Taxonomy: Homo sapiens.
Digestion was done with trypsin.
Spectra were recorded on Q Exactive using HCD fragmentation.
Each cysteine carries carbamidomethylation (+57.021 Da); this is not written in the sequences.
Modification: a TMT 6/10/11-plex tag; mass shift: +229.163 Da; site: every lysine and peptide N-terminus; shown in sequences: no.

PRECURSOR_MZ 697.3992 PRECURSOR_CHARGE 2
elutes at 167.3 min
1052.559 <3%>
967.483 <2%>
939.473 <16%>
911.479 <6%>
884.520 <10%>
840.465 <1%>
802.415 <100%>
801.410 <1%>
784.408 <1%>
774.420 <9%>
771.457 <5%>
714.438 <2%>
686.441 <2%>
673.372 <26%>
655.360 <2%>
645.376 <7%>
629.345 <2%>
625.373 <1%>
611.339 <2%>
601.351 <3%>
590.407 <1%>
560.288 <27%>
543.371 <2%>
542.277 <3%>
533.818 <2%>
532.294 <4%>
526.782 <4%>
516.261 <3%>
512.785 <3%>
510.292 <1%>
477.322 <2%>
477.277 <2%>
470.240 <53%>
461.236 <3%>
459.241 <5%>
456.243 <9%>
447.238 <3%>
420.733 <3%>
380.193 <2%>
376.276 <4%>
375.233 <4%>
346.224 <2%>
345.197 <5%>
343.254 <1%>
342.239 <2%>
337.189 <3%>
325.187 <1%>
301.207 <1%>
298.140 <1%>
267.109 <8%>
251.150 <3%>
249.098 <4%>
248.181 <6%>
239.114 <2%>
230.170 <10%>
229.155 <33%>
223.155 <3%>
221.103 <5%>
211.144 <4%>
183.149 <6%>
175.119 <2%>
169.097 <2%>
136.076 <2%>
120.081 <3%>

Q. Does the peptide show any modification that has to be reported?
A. None to report.

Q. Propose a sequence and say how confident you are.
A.
1) DNTIEHLLPL (very strong, 99%)

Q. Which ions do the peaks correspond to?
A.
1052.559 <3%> [b7]
967.483 <2%> [?]
939.473 <16%> [b6]
911.479 <6%> [a6]
884.520 <10%> [?]
840.465 <1%> [?]
802.415 <100%> [b5]
801.410 <1%> [?]
784.408 <1%> [b5-H2O]
774.420 <9%> [a5]
771.457 <5%> [?]
714.438 <2%> [?]
686.441 <2%> [?]
673.372 <26%> [b4]
655.360 <2%> [b4-H2O]
645.376 <7%> [a4]
629.345 <2%> [?]
625.373 <1%> [?]
611.339 <2%> [?]
601.351 <3%> [?]
590.407 <1%> [?]
560.288 <27%> [b3]
543.371 <2%> [?]
542.277 <3%> [b3-H2O]
533.818 <2%> [?]
532.294 <4%> [a3]
526.782 <4%> [b7++]
516.261 <3%> [?]
512.785 <3%> [?]
510.292 <1%> [?]
477.322 <2%> [?]
477.277 <2%> [?]
470.240 <53%> [b6++]
461.236 <3%> [b6-H2O++]
459.241 <5%> [b2]
456.243 <9%> [?]
447.238 <3%> [?]
420.733 <3%> [?]
380.193 <2%> [int. IEH]
376.276 <4%> [?]
375.233 <4%> [?]
346.224 <2%> [?]
345.197 <5%> [b1]
343.254 <1%> [?]
342.239 <2%> [y3]
337.189 <3%> [?]
325.187 <1%> [?]
301.207 <1%> [?]
298.140 <1%> [?]
267.109 <8%> [int. EH]
251.150 <3%> [int. HL]
249.098 <4%> [int. EH-H2O]
248.181 <6%> [?]
239.114 <2%> [int. EH-CO]
230.170 <10%> [tag ion]
229.155 <33%> [y2]
223.155 <3%> [int. HL-CO]
221.103 <5%> [?]
211.144 <4%> [y2-H2O]
183.149 <6%> [?]
175.119 <2%> [?]
169.097 <2%> [?]
136.076 <2%> [?]
120.081 <3%> [?]

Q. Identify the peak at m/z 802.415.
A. For m/z 802.415, the assignment is b5: the first 5 residues (DNTIE), charge 1+.

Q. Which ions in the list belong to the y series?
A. y2 and y3.

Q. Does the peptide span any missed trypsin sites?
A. No site was missed.